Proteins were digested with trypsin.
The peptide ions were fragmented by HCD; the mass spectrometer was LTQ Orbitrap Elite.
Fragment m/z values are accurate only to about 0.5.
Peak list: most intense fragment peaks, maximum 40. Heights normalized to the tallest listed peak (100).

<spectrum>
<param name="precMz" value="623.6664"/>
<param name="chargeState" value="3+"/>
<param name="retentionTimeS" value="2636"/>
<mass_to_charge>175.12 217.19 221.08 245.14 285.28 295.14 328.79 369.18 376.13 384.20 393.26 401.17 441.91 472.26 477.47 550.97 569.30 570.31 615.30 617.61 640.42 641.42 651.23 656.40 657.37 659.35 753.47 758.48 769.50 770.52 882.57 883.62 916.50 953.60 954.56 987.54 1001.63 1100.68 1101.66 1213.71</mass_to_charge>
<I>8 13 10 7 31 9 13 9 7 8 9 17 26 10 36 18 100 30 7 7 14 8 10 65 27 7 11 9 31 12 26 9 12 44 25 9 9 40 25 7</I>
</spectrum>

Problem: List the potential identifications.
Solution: {"ASRPEVIEAFLSPAPER": "very strong, 99%"}

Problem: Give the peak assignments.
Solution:
- 569.30: y5
- 656.40: y6
- 953.60: b9
- 1100.68: b10
- 477.47: b9++
- 769.50: y7
- 285.28: y5++
- 570.31: y5 13C
- 657.37: y6 13C
- 882.57: b8
- 441.91: b8++
- 1101.66: b10 13C
- 954.56: b9 13C
- 550.97: b10++
- 401.17: y3
- 640.42: b6
- 328.79: y6++
- 770.52: y7 13C
- 916.50: y8
- 753.47: b7
- 651.23: b12++
- 472.26: y4
- 883.62: b8 13C
- 987.54: y9
- 384.20: y3-NH3
- 175.12: y1
- 1213.71: b11
- 615.30: y11++